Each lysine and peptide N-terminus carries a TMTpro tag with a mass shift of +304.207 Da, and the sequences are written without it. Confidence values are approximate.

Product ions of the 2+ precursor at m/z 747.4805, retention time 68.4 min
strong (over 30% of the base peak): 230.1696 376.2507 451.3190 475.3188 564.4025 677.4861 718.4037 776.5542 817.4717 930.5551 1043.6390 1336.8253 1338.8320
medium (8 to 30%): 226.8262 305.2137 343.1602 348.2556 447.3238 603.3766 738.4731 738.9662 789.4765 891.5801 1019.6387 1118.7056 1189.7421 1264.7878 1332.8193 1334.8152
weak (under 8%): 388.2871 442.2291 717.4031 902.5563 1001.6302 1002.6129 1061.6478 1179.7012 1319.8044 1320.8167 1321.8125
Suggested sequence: AVQDVILK
Assignment confidence: 0.99
PTMs: only the fixed ones; Error: -0.6 ppm; Explained intensity: 73%; Bonds covered: 7 of 7; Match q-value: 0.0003; Order not fixed by the main ion series: none
Fragment annotation: intact tag = 305.2137; int. VQD = 343.1602; a1 = 348.2556; b1 = 376.2507; int. VQDV = 442.2291; a2 = 447.3238; y1 = 451.3190; b2 = 475.3188; y2 = 564.4025; b3 = 603.3766; y3 = 677.4861; b4 = 718.4037; p-H2O^2 = 738.4731; p-NH3^2 = 738.9662; y4 = 776.5542; a5 = 789.4765; b5 = 817.4717; y5 = 891.5801; a6 = 902.5563; b6 = 930.5551; y6-H2O = 1001.6302; y6-NH3 = 1002.6129; y6 = 1019.6387; b7 = 1043.6390; y7 = 1118.7056

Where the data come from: Proteins were cut into peptides with trypsin. Recorded on Orbitrap Fusion Lumos.